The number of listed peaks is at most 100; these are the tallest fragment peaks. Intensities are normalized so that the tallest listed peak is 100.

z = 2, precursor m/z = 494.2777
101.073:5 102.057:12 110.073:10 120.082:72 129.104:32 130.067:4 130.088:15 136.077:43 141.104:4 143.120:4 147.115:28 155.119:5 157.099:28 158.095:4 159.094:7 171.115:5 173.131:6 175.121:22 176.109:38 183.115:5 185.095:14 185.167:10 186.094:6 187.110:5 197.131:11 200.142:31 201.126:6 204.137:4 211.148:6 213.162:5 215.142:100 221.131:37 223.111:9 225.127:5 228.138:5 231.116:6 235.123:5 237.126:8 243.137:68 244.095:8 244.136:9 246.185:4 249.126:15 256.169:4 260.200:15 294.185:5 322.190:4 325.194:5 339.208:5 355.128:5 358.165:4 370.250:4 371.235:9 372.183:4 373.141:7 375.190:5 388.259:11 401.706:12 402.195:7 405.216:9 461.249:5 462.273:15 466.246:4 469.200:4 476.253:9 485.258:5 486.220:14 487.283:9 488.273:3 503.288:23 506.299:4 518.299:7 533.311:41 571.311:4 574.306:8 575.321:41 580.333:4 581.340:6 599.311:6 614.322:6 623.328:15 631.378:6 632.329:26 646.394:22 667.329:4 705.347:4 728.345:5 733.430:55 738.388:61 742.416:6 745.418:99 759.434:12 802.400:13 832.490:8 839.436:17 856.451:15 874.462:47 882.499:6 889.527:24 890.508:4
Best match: IELEDQLK
Confidence: 99%
Mods: none | Elemental formula: C43H74N10O16 | Bond coverage: 7 of 7 | Source protein: Peptide chain release factor 1 (prfA, A0AB35G212) | Observed mass: 986.541 Da | Residues whose order the peaks leave open: none
Peak labels: 101.073 (imm(Q)), 102.057 (imm(E)), 129.104 (y1-H2O), 130.088 (y1-NH3), 147.115 (y1), 215.142 (a2), 225.127 (b2-H2O), 243.137 (b2), 260.200 (y2), 355.128 (int EDQ-H2O), 358.165 (int LED), 370.250 (y3-H2O), 371.235 (y3-NH3), 372.183 (int ELE), 373.141 (int EDQ), 388.259 (y3), 503.288 (y4), 614.322 (y5-H2O), 632.329 (y5), 745.418 (y6), 856.451 (y7-H2O), 874.462 (y7)
Likely co-fragmented peptide: VGVSLATVSR/2 at m/z 494.80, with 157.099 (b2), 175.121 (y1), 256.169 (b3), 462.273 (y4), 533.311 (y5), 646.394 (y6), 733.430 (y7)

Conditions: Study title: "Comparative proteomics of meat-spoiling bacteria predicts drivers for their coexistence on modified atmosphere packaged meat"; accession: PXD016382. Sample conditions: material: bacterial cells; medium: meat simulation medium; time: exponential growth phase. Digestion: trypsin. Which instrument and fragmentation? Q Exactive HF-X and HCD.